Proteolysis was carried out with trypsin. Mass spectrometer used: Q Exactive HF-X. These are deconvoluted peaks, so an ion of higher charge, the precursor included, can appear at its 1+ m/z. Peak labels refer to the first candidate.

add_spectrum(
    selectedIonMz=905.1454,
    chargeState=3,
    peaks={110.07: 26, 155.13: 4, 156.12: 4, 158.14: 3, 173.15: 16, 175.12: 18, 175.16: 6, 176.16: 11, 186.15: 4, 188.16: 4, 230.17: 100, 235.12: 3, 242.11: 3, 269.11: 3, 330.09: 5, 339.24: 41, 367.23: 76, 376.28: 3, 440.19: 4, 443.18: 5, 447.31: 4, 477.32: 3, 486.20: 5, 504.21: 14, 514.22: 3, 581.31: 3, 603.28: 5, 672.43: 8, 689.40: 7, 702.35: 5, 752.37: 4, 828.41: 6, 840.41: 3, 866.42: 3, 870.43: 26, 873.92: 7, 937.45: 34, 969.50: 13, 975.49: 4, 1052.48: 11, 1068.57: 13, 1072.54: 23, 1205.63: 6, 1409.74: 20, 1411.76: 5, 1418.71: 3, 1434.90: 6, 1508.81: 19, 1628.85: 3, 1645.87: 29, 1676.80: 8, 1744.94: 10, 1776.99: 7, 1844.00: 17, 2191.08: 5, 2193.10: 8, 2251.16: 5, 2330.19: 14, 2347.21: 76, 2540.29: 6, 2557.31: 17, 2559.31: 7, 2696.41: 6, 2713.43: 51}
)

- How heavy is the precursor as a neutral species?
  With 1.00728 as the proton mass, (m/z − 1.00728) × 3 = 2712.414 Da.

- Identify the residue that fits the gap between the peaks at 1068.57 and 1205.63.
  For a gap of 137.06, the match is histidine (H), with residue mass 137.06.

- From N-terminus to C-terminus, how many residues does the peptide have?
  21 residues.

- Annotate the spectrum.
  y1+ 175.12, y5+ 581.31, y7+ 752.37, y8+ 866.42, y9+ 937.45, y10+ 1052.48, y11+ 1409.74, y12+ 1508.81, y13+ 1645.87, y14+ 1744.94, y15+ 1844.00, y20+ 2347.21, b1+ 367.23, b6+ 870.43, b7+ 969.50, b8+ 1068.57, b9+ 1205.63, b12+ 1776.99, y13-NH3+ 1628.85, y20-NH3+ 2330.19, a1+ 339.24, parent+ 2713.43, internal PGS 242.11, internal PGSFD 504.21, internal PGSFDV 603.28, imm. H 110.07, tag ion 230.17

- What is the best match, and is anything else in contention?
  (+229.16)-HPGSFDVVHVK(+229.16)DANGNSFATR
Certainty: almost certain
Alternatives: none in contention

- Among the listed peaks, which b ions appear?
  b1, b6, b7, b8, b9 and b12.

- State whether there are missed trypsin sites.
  No cut occurred after K11, so the count is 1.

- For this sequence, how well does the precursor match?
  Calc. m/z 905.1452, error +0.2 ppm.

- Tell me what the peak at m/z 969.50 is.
  Peak m/z 969.50 -> b7+: the first 7 residues (HPGSFDV), charge 1+.